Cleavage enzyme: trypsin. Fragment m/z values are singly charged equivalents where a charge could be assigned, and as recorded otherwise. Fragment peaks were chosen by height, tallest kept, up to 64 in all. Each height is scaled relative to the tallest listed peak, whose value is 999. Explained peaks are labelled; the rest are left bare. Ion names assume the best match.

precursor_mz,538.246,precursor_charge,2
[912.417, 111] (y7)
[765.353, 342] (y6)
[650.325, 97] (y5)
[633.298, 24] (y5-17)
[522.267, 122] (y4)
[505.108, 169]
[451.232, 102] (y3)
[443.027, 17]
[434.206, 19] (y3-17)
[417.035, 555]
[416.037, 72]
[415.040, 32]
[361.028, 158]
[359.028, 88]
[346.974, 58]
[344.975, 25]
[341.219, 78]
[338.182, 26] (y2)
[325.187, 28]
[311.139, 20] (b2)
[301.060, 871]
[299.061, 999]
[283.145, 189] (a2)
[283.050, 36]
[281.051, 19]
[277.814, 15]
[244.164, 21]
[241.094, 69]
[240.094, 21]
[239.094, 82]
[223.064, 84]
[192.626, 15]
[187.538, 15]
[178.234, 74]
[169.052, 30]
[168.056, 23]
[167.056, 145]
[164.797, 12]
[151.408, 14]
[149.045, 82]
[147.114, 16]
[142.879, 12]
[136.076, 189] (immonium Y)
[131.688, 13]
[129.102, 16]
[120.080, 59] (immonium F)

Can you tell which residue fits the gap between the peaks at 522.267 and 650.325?
Gap of 128.058 observed, consistent with residue mass 128.059 for glutamine (Q).

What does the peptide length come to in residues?
The peptide has 8 residues.

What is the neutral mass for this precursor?
Neutral mass: 1074.477 Da; formula: (m/z − 1.00728) × 2.

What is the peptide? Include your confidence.
YFDQAP(+15.99)YR (0.90)